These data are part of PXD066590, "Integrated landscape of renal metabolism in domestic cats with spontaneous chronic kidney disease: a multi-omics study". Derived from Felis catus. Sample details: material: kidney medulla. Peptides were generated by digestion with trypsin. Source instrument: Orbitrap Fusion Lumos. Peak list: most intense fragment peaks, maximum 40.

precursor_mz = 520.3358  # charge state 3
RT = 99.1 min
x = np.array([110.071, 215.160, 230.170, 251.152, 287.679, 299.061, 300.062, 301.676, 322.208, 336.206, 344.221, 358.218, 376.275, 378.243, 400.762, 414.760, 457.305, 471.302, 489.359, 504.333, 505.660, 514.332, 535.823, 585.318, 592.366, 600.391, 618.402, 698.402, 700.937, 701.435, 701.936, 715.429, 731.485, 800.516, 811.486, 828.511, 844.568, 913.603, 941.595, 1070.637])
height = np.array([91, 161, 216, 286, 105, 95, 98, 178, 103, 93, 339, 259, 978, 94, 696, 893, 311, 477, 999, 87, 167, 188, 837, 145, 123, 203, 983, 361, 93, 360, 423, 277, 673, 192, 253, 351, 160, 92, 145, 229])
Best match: [TMT6plex]-DRITIIELK[TMT6plex]
Estimated confidence: moderate
Measured neutral mass: 1557.986 Da
Peak assignments: 376.275 [y(1)] | 489.359 [y(2)] | 618.402 [y(3)] | 731.485 [y(4)] | 844.568 [y(5)] | 251.152 [b(2)(2+)] | 715.429 [b(4)] | 358.218 [b(4)(2+)] | 828.511 [b(5)] | 414.760 [b(5)(2+)] | 941.595 [b(6)] | 471.302 [b(6)(2+)] | 1070.637 [b(7)] | 535.823 [b(7)(2+)] | 592.366 [b(8)(2+)] | 600.391 [y(3)-H2O] | 698.402 [b(4)-NH3] | 811.486 [b(5)-NH3] | 800.516 [a(5)] | 913.603 [a(6)] | 514.332 [precursor-H2O(3+)] | 230.170 [whole tag]